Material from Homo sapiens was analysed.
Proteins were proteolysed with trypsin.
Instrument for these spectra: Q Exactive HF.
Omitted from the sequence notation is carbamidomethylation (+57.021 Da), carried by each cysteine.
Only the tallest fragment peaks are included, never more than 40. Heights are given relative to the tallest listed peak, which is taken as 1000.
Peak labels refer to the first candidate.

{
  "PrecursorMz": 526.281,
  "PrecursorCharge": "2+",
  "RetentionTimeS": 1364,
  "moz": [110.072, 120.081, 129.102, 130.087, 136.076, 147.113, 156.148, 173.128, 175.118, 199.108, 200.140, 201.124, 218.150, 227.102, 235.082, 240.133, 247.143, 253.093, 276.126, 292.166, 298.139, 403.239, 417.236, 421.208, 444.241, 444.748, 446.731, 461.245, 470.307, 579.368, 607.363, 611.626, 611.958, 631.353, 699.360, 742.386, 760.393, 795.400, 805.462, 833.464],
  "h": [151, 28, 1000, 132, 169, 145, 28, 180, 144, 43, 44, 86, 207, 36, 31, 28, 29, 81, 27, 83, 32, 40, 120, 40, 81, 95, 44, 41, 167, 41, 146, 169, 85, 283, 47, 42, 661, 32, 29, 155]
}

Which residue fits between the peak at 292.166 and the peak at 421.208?
The separation is 129.042, consistent with glutamate (E) at residue mass 129.043.

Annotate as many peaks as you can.
175.12 [y1], 461.25 [y4], 631.35 [y6], 760.39 [y7], 444.75 [y8²⁺], 292.17 [b2], 421.21 [b3], 742.39 [y7-H2O], 136.08 [Imm-Y]

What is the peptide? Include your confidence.
YKEGLANTR
ID confidence: high
Not ruled out: none

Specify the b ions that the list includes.
b2 and b3.